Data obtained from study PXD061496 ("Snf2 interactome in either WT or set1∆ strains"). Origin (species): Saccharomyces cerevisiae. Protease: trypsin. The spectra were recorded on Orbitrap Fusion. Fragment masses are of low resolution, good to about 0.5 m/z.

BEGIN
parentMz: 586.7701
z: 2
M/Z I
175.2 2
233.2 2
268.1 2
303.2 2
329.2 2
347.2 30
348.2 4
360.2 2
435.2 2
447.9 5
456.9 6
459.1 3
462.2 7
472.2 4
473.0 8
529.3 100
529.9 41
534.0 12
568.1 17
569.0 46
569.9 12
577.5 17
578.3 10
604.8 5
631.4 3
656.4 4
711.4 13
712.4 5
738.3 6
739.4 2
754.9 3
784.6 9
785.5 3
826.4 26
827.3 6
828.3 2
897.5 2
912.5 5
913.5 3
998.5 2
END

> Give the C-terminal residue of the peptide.
R (arginine).

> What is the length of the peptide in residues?
9 residues.

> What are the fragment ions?
175.2 [y1], 347.2 [y3], 462.2 [y4], 738.3 [y6], 447.9 [y7++], 529.3 [y8++], 435.2 [b3], 711.4 [b5], 826.4 [b6], 897.5 [b7], 998.5 [b8], 329.2 [y3-H2O], 712.4 [b5 M+1], 739.4 [y6 M+1], 827.3 [b6 M+1]

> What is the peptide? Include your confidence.
DYRFEDATR (0.99)

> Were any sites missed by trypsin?
It contains 1, located after R3.

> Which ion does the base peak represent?
The peak at m/z 529.3 is the ion y8++, which here means the last 8 residues (YRFEDATR), charge 2+.

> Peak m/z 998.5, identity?
At m/z 998.5: b8, corresponding to the first 8 residues (DYRFEDAT), charge 1+.

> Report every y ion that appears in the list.
y1, y3, y4, y6, y7 and y8.